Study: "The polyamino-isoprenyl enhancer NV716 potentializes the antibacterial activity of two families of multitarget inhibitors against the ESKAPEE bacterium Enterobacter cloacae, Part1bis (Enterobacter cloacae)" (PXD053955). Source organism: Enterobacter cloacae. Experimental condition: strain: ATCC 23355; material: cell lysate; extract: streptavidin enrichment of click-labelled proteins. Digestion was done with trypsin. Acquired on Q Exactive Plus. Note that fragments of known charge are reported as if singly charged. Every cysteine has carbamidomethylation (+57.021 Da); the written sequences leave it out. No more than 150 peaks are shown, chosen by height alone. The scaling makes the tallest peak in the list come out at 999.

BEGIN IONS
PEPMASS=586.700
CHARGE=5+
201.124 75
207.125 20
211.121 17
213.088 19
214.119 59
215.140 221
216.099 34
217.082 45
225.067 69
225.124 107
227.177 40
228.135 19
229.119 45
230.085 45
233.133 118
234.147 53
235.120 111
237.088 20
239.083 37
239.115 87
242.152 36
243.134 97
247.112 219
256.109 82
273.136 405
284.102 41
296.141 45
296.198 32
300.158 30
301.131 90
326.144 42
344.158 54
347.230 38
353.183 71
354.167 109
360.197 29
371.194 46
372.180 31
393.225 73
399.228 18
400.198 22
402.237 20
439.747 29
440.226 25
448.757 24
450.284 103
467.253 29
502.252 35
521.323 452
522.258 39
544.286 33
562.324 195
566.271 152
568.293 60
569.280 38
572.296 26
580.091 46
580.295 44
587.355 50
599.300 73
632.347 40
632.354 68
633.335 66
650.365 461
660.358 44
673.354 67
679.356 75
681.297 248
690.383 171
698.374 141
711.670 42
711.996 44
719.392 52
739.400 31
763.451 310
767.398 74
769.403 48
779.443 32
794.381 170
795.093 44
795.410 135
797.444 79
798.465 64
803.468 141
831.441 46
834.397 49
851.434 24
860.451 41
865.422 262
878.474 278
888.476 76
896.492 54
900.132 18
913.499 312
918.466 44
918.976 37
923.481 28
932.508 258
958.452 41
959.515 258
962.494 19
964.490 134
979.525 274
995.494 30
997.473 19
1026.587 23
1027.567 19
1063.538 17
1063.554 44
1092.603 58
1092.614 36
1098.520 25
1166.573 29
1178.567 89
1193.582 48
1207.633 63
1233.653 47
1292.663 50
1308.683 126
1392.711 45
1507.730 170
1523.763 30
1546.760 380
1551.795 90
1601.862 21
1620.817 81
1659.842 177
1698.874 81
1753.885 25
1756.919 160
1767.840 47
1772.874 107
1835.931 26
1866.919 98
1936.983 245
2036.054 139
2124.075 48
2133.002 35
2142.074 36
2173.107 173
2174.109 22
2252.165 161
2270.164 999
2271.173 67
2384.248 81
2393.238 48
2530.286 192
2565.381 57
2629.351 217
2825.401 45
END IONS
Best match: NWVM(+15.99)IPHVTHFDKTDITDLEAFRK [99%]
PTMs: oxidation on M4 | Elemental formula: C133H201N35O38S | Calculated mass: 2928.4592 Da | Intensity explained: 47% | Bond coverage: 19 of 23 | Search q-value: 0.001 | Precursor neutral mass: 2928.464 Da | Order not fixed by the main ion series: N1-W2, D12-K13, F22-K24
Marked peaks: 2270.164 = y19, 650.365 = y5, 521.323 = y4, 273.136 = a2, 763.451 = y6, 878.474 = y7, 979.525 = y8, 1936.983 = y16, 215.140 = internal-IT, 247.112 = internal-VM(+15.99), 2629.351 = y22, 2530.286 = y21, 2173.107 = y18, 2252.165 = y19-H2O, 2036.054 = y17, 1308.683 = y11, 235.120 = internal-PH, 225.124 = internal-LE-H2O, 450.284 = y3, 243.134 = internal-LE, 301.131 = b2, 1551.795 = y13, 239.115 = internal-TH, 1698.874 = y14, 679.356 = y17+++, 201.124 = internal-VT, 767.398 = y13-H2O++, 632.354 = y5-H2O, 2271.173 = y19 isotope, 633.335 = y5-NH3, 1207.633 = y10, 1092.603 = y9, 229.119 = internal-DI, 217.082 = internal-TD, 795.093 = y20+++, 918.466 = y15++, 284.102 = b2-NH3, 439.747 = y7++, 360.197 = internal-VM(+15.99)I, 572.296 = internal-PHVTH, 1835.931 = y15, 400.198 = b3, 2174.109 = y18 isotope, 207.125 = internal-PH-CO, 962.494 = y8-NH3, 211.121 = internal-TH-CO